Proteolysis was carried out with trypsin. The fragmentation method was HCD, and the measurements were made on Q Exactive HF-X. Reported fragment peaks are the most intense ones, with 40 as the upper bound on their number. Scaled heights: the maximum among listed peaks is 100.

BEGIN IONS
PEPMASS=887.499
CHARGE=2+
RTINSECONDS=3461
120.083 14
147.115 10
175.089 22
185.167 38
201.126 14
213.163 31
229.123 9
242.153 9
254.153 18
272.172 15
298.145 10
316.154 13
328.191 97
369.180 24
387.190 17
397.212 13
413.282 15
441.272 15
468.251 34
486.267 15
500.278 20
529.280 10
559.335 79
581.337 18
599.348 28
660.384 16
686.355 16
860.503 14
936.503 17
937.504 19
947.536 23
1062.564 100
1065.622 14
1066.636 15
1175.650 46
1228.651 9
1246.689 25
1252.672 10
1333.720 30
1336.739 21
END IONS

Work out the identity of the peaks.
  147.115 y(1) +K
  559.335 y(5)
  660.384 y(6) +T
  860.503 y(8) +SL
  947.536 y(9) +S
  1062.564 y(10) +N[Deamidated]
  1175.650 y(11) +I
  1246.689 y(12) +A
  1333.720 y(13) +S
  213.163 b(2) +IV
  328.191 b(3) +D
  599.348 b(6) +LSA
  581.337 b(6)-H2O
  185.167 a(2)
  201.126 LS internal
  229.123 DL internal
  298.145 DLS-H2O internal
  316.154 DLS internal
  387.190 DLSA internal

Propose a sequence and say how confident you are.
IVDLSAIN[Deamidated]SSLTPAMIK
Estimated confidence: confident

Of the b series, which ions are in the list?
b2, b3 and b6.